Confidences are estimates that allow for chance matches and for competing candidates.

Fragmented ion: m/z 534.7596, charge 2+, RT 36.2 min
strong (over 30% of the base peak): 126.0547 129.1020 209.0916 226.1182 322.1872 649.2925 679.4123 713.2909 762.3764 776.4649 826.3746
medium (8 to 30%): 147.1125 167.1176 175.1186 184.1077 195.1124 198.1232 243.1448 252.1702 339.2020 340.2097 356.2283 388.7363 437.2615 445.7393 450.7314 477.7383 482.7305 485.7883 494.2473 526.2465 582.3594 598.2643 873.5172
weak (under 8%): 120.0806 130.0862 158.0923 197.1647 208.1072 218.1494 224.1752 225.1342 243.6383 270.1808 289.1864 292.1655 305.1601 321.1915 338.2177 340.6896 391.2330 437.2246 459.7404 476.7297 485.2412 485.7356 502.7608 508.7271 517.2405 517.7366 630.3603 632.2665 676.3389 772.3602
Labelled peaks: 175.1186 -> y1+ +R, 322.1872 -> y2+ +F, 598.2643 -> y4+ +M[Oxidation]E, 713.2909 -> y5+ +D, 826.3746 -> y6+ +L, 477.7383 -> y7++ +K, 243.1448 -> b2+ +NK, 356.2283 -> b3+ +L, 158.0923 -> y1-NH3+, 305.1601 -> y2-NH3+, 649.2925 -> y5-CH4SO+, 762.3764 -> y6-CH4SO+, 445.7393 -> y7-CH4SO++, 225.1342 -> b2-H2O+, 226.1182 -> b2-NH3+, 338.2177 -> b3-H2O+, 339.2020 -> b3-NH3+, 502.7608 -> parent-CH4SO++, 526.2465 -> parent-NH3++, 120.0806 -> F immonium
Call: NKLDM[Oxidation]EFR
ID confidence: high, 98%
Mods: oxidation on M5
Elemental formula: C45H73N13O15S
Theoretical neutral mass: 1067.5070 Da
Mass error: -2.2 ppm
Cleavages seen: 6 of 7
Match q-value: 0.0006
Measured neutral mass: 1067.505 Da
Residues whose order the peaks leave open: M5-E6

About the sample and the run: Sample from Marchantia polymorpha. The digestion used trypsin. Fragmentation: HCD; instrument: Orbitrap Exploris 480.